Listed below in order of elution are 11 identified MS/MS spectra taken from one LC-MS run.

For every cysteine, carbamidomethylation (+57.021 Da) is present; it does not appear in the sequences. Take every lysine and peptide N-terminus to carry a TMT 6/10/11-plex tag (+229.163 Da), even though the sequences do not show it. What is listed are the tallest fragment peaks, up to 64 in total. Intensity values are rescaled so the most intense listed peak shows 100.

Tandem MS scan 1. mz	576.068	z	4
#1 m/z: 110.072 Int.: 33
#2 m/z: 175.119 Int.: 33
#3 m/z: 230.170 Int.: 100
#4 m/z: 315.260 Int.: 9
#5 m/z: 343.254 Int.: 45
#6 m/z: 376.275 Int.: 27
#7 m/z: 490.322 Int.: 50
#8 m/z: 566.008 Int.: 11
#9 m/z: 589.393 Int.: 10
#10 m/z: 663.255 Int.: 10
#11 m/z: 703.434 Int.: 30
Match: IFVGGIKDDTEENHLR - 90%
Peak labels: H immonium at 110.072, y1 at 175.119, cleaved tag at 230.170, a1 at 315.260, b1 at 343.254, b2 at 490.322, b3 at 589.393, b5 at 703.434

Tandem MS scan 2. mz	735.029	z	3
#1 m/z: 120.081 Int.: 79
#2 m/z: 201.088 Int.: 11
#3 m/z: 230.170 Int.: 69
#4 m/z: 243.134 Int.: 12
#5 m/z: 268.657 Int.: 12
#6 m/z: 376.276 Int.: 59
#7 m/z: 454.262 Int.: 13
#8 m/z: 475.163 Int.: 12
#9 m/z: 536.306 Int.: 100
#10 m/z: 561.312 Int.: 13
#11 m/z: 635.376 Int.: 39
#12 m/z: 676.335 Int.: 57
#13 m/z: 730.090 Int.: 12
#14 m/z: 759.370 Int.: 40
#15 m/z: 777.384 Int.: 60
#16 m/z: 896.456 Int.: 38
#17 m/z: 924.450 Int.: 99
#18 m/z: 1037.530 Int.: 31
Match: TTEDTFLEDSAEVCK - 99%
Peak labels: F immonium at 120.081, internal AE at 201.088, cleaved tag at 230.170, internal LE at 243.134, y2++ at 268.657, y1 at 376.276, y2 at 536.306, b3 at 561.312, y3 at 635.376, b4 at 676.335, b5-H2O at 759.370, b5 at 777.384, a6 at 896.456, b6 at 924.450, b7 at 1037.530

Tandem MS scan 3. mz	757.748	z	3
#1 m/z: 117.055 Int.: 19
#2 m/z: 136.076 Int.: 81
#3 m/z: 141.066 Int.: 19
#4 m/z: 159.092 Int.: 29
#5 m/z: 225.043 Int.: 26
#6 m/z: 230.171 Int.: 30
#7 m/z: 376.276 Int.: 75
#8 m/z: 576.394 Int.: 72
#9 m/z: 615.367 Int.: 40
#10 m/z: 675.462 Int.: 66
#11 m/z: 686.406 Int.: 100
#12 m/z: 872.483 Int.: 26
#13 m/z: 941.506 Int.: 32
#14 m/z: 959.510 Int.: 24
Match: TVAGGAWSYNTTSAVTVK - 90%
Peak labels: Y immonium at 136.076, W immonium at 159.092, cleaved tag at 230.171, y1 at 376.276, y3 at 576.394, b5 at 615.367, y4 at 675.462, b6 at 686.406, b7 at 872.483, b8-H2O at 941.506, b8 at 959.510

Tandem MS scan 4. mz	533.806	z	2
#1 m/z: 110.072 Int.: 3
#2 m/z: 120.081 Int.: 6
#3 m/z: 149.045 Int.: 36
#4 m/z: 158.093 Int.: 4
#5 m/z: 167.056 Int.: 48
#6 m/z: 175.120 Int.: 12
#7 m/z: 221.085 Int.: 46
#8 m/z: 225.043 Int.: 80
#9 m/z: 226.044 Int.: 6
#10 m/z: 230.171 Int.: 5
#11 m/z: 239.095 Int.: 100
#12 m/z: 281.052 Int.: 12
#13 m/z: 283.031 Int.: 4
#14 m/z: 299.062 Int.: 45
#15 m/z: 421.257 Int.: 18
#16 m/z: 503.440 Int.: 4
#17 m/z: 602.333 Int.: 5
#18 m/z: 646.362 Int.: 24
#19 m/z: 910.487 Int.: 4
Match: SLTDVFR - 90%
Peak labels: F immonium at 120.081, y1-NH3 at 158.093, y1 at 175.120, cleaved tag at 230.171, y3 at 421.257, b4 at 646.362

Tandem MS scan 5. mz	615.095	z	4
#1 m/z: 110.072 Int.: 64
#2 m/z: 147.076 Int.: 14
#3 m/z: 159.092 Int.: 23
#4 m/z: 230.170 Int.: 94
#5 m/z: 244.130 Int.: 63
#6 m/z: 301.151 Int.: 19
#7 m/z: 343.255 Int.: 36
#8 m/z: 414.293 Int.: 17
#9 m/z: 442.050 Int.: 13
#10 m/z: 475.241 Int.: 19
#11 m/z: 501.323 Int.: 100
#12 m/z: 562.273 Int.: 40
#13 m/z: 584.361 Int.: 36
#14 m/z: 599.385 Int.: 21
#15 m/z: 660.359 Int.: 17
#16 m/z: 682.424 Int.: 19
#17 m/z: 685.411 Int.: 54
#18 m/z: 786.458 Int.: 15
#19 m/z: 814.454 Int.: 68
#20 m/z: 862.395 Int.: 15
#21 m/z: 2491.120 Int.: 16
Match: LASLPEKPSTINWSHYR - 90%
Peak labels: H immonium at 110.072, W immonium at 159.092, cleaved tag at 230.170, b1 at 343.255, b2 at 414.293, y3 at 475.241, b3 at 501.323, y4 at 562.273, internal PEK at 584.361, b7++ at 599.385, b9-H2O++ at 682.424, y6 at 862.395

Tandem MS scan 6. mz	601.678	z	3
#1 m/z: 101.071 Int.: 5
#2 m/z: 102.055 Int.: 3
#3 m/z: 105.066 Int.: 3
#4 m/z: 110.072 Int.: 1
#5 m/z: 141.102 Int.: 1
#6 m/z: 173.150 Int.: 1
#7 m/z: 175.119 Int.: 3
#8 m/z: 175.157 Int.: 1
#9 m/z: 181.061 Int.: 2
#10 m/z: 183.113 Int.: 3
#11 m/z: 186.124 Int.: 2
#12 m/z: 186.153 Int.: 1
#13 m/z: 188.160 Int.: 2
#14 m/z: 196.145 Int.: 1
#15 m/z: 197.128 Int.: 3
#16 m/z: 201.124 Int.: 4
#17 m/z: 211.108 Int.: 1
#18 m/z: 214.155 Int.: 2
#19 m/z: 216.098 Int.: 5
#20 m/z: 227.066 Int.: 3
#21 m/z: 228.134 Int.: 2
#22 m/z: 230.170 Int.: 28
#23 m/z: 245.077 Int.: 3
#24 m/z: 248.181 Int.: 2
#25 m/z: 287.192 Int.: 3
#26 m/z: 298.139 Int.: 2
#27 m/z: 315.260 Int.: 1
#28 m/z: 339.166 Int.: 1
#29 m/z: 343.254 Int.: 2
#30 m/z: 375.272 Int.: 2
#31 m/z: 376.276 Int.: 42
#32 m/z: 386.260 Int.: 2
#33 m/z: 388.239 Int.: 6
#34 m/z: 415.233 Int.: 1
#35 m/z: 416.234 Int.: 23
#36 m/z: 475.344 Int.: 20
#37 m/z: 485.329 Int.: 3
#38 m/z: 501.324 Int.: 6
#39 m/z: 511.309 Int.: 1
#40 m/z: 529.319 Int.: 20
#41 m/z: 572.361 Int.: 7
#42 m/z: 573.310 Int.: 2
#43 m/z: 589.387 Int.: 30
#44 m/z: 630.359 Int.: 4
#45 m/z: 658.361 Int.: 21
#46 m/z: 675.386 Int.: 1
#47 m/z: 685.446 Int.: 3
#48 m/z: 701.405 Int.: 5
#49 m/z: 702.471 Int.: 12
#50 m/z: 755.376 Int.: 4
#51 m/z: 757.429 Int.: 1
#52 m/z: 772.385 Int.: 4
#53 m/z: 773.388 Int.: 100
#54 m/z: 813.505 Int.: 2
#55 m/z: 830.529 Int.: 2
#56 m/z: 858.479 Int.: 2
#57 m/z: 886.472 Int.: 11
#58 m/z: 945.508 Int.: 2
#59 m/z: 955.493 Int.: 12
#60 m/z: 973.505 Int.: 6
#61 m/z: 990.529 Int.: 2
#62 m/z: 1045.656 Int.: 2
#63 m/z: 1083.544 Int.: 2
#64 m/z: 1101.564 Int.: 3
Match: GEIEDLSQLNVK - 99%
Peak labels: Q immonium at 101.071, E immonium at 102.055, internal LS-H2O at 183.113, internal LS at 201.124, internal SQ at 216.098, internal ED-H2O at 227.066, internal LN at 228.134, cleaved tag at 230.170, internal ED at 245.077, b1 at 287.192, y1 at 376.276, a2 at 388.239, b2 at 416.234, y2 at 475.344, a3 at 501.324, b3-H2O at 511.309, b3 at 529.319, y3-NH3 at 572.361, y3 at 589.387, b4 at 658.361, y4-NH3 at 685.446, y4 at 702.471, b5-H2O at 755.376, b5 at 773.388, y5-NH3 at 813.505, y5 at 830.529, a6 at 858.479, b6 at 886.472, a7 at 945.508, b7-H2O at 955.493, b7 at 973.505, b8-H2O at 1083.544, b8 at 1101.564

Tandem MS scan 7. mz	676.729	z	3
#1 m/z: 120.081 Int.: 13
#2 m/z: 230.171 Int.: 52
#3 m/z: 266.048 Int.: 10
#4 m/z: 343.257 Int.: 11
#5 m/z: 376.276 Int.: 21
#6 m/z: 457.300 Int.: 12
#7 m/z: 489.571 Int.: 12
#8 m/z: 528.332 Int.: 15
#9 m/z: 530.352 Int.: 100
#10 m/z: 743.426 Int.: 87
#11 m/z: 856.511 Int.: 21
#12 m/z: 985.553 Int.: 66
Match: LNATNIELATVEPGK - 99%
Peak labels: cleaved tag at 230.171, b1 at 343.257, y1 at 376.276, b2 at 457.300, b3 at 528.332, y3 at 530.352, b5 at 743.426, b6 at 856.511, b7 at 985.553

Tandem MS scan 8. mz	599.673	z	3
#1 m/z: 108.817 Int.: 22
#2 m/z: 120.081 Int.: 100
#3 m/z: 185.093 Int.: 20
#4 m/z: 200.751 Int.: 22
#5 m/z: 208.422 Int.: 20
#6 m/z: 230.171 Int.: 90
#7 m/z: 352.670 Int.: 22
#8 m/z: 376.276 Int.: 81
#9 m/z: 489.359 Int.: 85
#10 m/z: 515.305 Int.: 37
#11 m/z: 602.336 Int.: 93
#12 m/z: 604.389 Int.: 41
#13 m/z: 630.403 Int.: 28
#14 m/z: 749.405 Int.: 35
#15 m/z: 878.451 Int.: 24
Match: LGDSFETTLDIK - 99%
Peak labels: F immonium at 120.081, cleaved tag at 230.171, y1 at 376.276, y2 at 489.359, b3 at 515.305, b4 at 602.336, y3 at 604.389, b5 at 749.405, b6 at 878.451

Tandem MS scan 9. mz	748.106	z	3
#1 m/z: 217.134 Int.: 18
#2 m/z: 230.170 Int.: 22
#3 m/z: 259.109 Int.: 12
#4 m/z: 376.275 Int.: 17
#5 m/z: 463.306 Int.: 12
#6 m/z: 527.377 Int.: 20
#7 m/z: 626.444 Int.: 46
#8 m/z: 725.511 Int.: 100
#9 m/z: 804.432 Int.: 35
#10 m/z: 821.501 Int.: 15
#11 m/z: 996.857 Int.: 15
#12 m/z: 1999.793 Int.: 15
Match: ALIVVPFAEGVIPDESK - 90%
Peak labels: cleaved tag at 230.170, y1 at 376.275, y2 at 463.306, b3 at 527.377, b4 at 626.444, b5 at 725.511, y5 at 804.432

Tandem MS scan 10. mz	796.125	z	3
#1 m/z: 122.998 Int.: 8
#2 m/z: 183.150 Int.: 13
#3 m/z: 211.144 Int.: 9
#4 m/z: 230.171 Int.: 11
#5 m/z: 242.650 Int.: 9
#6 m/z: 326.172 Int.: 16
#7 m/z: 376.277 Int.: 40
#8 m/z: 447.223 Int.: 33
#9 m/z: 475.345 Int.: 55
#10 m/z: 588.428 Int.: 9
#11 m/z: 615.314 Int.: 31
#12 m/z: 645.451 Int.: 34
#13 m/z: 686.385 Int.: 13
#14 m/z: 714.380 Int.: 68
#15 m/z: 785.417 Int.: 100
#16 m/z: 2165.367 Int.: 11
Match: GCPAVAPIDNVFGTLGLVK - 90%
Peak labels: internal PI-CO at 183.150, internal PI at 211.144, cleaved tag at 230.171, internal PID at 326.172, y1 at 376.277, b2 at 447.223, y2 at 475.345, y3 at 588.428, b4 at 615.314, y4 at 645.451, a5 at 686.385, b5 at 714.380, b6 at 785.417

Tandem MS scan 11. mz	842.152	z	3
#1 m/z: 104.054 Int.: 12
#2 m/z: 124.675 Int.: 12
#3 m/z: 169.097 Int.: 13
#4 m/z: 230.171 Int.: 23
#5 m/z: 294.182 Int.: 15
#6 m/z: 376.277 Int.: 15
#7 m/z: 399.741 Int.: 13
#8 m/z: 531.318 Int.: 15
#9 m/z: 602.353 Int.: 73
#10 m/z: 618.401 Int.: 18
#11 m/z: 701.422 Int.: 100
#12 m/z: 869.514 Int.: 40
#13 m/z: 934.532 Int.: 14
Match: IGMAVPAMAIPPVIMNALEK - 90%
Peak labels: M immonium at 104.054, internal PA at 169.097, cleaved tag at 230.171, internal PPV at 294.182, y1 at 376.277, b3 at 531.318, b4 at 602.353, y3 at 618.401, b5 at 701.422, b7 at 869.514, y6 at 934.532

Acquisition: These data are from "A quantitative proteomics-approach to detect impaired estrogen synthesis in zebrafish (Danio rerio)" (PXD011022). Taxon: Danio rerio. Zebrafish were exposed for 21 days to the aromatase inhibitor fadrozole at 0, 0.1, 1 and 10 µg/L in a fish short-term reproduction assay to link aromatase inhibition with reproductive effects. Liver and gonad proteomes of each sex were quantified by TMT-6plex, with the dose groups and replicates pooled into one multiplexed run per tissue. Sample details: material: testis; time: 21 days exposure. Protease for the digest: trypsin. Instrument of acquisition: Q Exactive.